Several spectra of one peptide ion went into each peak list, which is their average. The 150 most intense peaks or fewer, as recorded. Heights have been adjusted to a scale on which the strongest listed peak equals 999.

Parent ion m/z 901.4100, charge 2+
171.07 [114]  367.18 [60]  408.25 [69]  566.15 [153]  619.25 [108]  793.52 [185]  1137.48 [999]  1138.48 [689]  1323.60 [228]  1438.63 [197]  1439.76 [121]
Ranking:
- AEYDSVTDQEALDAFK (confidence 0.90)
Formula: C78H116N18O31
Matched intensity: 68%
Cleavages seen: 5 of 15
Residues the ladder does not order: A1-Y3, T7-Q9, E10-K16
Peak identities: 566.15: b(5), 619.25: y(11)++, 793.52: y(7), 1137.48: y(10), 1323.60: y(12), 1438.63: y(13), 1439.76: y(13) M+1

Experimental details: The sample was taken from Zea mays. Frag. method: HCD. The fragment scans are low resolution (about ±0.5 m/z).